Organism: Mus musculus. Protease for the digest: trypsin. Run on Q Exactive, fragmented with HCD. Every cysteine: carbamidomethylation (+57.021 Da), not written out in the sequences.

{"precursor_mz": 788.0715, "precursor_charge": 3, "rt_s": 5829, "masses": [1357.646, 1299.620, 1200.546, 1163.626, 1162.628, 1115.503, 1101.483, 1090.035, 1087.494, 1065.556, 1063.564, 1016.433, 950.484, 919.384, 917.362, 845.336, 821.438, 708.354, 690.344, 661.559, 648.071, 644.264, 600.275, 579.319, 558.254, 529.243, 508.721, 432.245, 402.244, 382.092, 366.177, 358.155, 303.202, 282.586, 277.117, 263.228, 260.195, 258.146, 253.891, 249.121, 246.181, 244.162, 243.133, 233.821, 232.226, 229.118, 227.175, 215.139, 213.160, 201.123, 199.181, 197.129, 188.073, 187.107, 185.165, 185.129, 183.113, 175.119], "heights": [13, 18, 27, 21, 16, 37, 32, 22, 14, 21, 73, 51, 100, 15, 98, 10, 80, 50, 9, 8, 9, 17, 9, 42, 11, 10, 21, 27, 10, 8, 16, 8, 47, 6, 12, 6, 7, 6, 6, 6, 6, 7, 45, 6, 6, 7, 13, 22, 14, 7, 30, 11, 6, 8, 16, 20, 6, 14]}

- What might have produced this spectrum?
  IAPPGNYDASDVVLELEFEGVK
How sure: 99%
Other contenders: none in contention

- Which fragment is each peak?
  185.13 [b2], 185.17 [VL-CO internal], 213.16 [VL internal], 215.14 [LE-CO internal], 243.13 [LE internal], 246.18 [y2], 277.12 [EF internal], 303.20 [y3], 366.18 [PPGN internal], 432.25 [y4], 529.24 [PPGNY internal], 579.32 [y5], 644.26 [PPGNYD internal], 690.34 [y6-H2O], 708.35 [y6], 821.44 [y7], 950.48 [y8], 1063.56 [y9], 1101.48 [b11], 1162.63 [y10], 1163.63 [y10 M+1], 1200.55 [b12], 1299.62 [b13]

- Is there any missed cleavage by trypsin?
  None.

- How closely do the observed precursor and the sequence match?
  Computed m/z 788.0653, giving +7.9 ppm error.

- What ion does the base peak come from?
  The annotation at m/z 950.484 is y8, which stands for the last 8 residues (ELEFEGVK), charge 1+.